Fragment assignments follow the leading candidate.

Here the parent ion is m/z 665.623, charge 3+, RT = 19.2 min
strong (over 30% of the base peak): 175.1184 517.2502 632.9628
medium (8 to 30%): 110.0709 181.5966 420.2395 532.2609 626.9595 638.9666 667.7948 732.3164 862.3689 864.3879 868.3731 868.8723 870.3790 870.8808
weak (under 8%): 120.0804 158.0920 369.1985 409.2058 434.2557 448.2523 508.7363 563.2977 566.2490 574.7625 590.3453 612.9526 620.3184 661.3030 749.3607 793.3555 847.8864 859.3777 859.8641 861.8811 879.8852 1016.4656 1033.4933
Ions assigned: y(1) at 175.12; y(3) at 369.20; y(4) at 532.26; y(5) at 661.30; y(6)(2+) at 409.21; b(1) at 434.26; b(2) at 563.30; b(3) at 620.32; b(4) at 749.36; b(5) at 864.39; y(1)-17 at 158.09; y(8)-98 at 1033.49; y(8)-98(2+) at 517.25; y(9)-98(2+) at 574.76; b(11)-98(2+) at 793.36; b(12)-98(2+) at 861.88; precursor-98(3+) at 632.96; imm H at 110.07; imm F at 120.08
Interpretation: [TMTpro]-EEGEDFS[Phospho]REYGHR
Estimated confidence: confident, 99%
PTMs: a TMTpro tag on the N-terminus and phosphorylation on S7
Elemental formula: C75[13C]7H121N22[15N]2O32P
Calculated mass: 1993.8492 Da
Share of listed intensity explained: 61%
Bonds covered: 10 of 12
Measured neutral mass: 1993.847 Da
Residues whose order the peaks leave open: F6-S7, G11-H12

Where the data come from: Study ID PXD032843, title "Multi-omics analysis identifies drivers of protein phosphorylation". This one is from Mus musculus. Urea lysis, reduction/alkylation, Lys-C/trypsin digestion, TMT16plex (heart, kidney) or TMT11plex (liver) labelling with pooled reference channel, Fe-NTA phosphopeptide enrichment; nanoLC on Orbitrap Eclipse/Lumos, SPS-MS3, FAIMS. The sample: strain: Collaborative Cross strains (mixed in multiplex); material: heart; treatment: fasted 6 hours; extract: Fe-NTA phosphopeptide enrichment; multiplexed samples: male and female mice of 58 Collaborative Cross strains plus pooled reference. Digestion of the proteins employed trypsin. The fragments were produced by HCD.